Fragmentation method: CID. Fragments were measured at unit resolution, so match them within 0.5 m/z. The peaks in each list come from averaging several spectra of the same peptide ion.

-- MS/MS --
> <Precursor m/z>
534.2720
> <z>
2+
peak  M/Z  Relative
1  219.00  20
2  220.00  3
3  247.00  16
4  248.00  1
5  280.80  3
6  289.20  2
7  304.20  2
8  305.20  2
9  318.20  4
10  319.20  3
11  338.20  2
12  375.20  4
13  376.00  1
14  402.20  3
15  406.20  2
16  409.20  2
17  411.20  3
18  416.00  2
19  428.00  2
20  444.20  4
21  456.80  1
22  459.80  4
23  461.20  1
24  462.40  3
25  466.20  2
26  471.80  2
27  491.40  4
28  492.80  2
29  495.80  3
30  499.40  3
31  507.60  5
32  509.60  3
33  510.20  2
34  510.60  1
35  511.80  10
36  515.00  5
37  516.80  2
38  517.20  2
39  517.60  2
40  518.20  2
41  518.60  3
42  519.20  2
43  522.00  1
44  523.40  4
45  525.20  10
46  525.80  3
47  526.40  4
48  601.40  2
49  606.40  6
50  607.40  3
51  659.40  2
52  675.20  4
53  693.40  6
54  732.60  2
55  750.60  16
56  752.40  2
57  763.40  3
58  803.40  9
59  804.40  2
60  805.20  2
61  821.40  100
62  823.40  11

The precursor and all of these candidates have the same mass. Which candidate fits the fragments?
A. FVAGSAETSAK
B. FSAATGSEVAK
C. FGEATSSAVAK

A
Ion types: b and y; matched: 14 for A, 1 for B and 1 for C.

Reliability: 0.99
Fragment annotation:
247.00,b2
305.20,y3
318.20,b3
375.20,b4
406.20,y4
444.20,b5-H2O
462.40,b5
517.20,y5-H2O
525.20,parent-H2O^2
606.40,y6
693.40,y7
763.40,b8
803.40,y9-H2O
821.40,y9